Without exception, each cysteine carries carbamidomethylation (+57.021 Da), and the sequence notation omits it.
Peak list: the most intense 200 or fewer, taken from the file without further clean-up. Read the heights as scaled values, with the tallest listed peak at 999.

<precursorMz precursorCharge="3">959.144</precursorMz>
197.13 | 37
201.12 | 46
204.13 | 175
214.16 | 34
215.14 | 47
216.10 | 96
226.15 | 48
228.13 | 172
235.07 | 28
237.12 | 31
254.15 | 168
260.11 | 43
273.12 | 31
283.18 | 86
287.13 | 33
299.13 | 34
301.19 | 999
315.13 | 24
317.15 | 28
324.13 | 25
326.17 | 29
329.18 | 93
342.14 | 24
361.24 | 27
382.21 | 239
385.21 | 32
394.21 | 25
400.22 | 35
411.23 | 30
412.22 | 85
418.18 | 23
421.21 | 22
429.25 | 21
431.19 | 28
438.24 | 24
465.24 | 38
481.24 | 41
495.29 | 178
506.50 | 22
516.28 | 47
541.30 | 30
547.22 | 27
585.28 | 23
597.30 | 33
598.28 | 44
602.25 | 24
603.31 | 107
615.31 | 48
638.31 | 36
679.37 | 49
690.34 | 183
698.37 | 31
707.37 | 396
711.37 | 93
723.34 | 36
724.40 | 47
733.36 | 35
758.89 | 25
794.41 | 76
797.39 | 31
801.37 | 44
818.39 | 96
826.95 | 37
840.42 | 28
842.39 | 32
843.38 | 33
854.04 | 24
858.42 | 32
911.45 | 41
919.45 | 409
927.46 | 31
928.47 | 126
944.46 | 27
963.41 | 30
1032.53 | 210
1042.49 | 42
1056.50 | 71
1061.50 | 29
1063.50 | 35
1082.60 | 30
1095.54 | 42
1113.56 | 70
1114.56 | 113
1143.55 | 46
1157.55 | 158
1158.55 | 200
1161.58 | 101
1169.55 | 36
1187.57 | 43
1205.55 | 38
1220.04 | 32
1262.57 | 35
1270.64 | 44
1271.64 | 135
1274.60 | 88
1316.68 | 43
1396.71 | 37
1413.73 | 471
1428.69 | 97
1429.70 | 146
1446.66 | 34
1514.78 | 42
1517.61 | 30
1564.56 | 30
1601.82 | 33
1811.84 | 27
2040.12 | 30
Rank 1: LNTTNALEAMQSSTPGVQITQSSSQPGK (prob. 0.99)
Modifications: none; Matched intensity: 66%; Cleavages seen: 18 of 27; Observed mass: 2874.410 Da; Residues the ladder does not order: L1-N2, T4-A6, L7-A9, M10-Q11, G16-Q18, G27-K28
Fragment ions: y2 = 204.13 | y3 = 301.19 | y4 = 429.25 | y5 = 516.28 | y6 = 603.31 | y7 = 690.34 | y8 = 818.39 | y9 = 919.45 | y10 = 1032.53 | y13 = 1316.68 | y14 = 1413.73 | y14 2+ = 707.37 | y15 = 1514.78 | y16 = 1601.82 | b2 = 228.13 | b3 = 329.18 | b6 = 615.31 | b9 = 928.47 | b11 = 1187.57 | b12 = 1274.60 | y3-H2O = 283.18 | y4-H2O = 411.23 | y8-NH3 = 801.37 | y11-NH3 = 1143.55 | y14-NH3 = 1396.71 | y14-H2O 2+ = 698.37 | b4-H2O = 412.22 | b6-H2O = 597.30 | b6-NH3 = 598.28 | b7-NH3 = 711.37 | b9-NH3 = 911.45 | b10-NH3 = 1042.49 | b11-H2O = 1169.55 | int. IT-H2O = 197.13 | int. IT = 215.14 | int. NT = 216.10 | int. PGV = 254.15 | int. MQ = 260.11 | int. TNA = 287.13 | int. NTT-H2O = 299.13 | int. NTT = 317.15 | int. PGVQ = 382.21 | int. ALEA = 385.21 | int. TNAL = 400.22 | int. AMQS = 418.18 | int. NTTN = 431.19 | int. PGVQI = 495.29

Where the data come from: The protein sample was treated with trypsin for digestion. Data acquired on Q Exactive HF.